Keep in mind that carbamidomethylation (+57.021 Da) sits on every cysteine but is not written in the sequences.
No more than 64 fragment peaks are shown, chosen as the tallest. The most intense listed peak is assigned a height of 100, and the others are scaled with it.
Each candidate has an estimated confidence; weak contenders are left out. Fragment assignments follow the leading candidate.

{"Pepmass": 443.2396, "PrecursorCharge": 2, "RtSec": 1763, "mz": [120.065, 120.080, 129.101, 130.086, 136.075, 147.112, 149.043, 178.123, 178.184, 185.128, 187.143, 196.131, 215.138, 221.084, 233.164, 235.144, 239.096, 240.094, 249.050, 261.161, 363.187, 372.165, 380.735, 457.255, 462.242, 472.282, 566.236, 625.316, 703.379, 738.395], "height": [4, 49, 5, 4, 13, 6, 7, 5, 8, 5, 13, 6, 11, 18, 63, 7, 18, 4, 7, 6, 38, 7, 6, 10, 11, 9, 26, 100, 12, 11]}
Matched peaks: imm(F) (120.08), y1-H2O (129.10), y1-NH3 (130.09), imm(Y) (136.08), y1 (147.11), a2 (233.16), b2 (261.16), y3 (363.19), y5 (625.32), y6 (738.40)
Peptide candidates:
* FIYVSEK [more likely than not]
Neutral mass: 884.465 Da

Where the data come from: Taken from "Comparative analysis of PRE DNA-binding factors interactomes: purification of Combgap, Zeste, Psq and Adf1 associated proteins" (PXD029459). Origin (species): Drosophila melanogaster. Affinity purification coupled to mass spectrometry was used to identify proteins associated with four Polycomb Response Element DNA-binding factors (Combgap, Psq, Zeste and Adf1) in Drosophila. Nuclear extracts from S2 cells were immunoprecipitated with polyclonal antibodies against each factor or with non-immune rabbit IgG as a control, each in triplicate. Recorded for this sample: strain: S2 cells; material: nuclear extract; extract: immunoprecipitation eluate. For digestion, trypsin was used. Data acquired on Orbitrap Fusion Lumos.